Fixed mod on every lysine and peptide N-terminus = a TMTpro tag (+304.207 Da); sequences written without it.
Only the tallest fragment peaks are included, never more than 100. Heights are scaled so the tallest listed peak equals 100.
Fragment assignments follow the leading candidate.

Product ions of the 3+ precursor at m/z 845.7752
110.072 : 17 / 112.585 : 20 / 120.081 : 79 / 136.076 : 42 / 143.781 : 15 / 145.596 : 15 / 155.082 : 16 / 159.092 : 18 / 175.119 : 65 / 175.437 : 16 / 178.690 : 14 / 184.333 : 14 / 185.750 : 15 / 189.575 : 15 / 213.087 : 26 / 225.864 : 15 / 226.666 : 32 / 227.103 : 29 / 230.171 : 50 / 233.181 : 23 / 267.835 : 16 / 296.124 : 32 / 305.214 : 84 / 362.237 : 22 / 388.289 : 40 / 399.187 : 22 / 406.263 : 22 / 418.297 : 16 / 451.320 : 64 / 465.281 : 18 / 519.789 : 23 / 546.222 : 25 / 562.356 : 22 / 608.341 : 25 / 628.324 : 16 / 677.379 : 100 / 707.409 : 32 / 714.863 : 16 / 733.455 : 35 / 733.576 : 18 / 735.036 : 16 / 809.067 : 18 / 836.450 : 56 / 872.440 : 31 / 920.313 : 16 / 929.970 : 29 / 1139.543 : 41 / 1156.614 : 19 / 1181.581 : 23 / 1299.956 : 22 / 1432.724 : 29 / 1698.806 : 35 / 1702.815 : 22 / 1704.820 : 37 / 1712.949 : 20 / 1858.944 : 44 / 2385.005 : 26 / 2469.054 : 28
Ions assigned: y1 +R at 175.119 | y7 at 1156.614 | y9 +FE at 1432.724 | y13 at 1858.944 | y13²⁺ at 929.970 | b1 +G at 362.237 | b3 +SL at 562.356 | b4 +D at 677.379 | y12-H2O²⁺ at 872.440 | imm F at 120.081 | cleaved tag at 305.214
Best candidate: GSLDPESIFEMMETGKR
ID confidence: 90%
Mods: only the fixed ones | Mass error: +1.3 ppm | Matched intensity: 31% | Cleavages seen: 6 of 16 | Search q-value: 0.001 | Protein: Exosome complex component RRP42 (EXOSC7, Q15024) | Precursor neutral mass: 2534.304 Da | Residues the ladder does not order: S2-L3, P5-I8, F9-E10, M11-K16

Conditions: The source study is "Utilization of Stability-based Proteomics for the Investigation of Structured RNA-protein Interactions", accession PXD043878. Origin (species): Homo sapiens. Recorded for this sample: strain: LNCaP; material: nuclear lysate. The peptides result from digestion with trypsin. The fragmentation method was HCD, and the measurements were made on Orbitrap Exploris 480.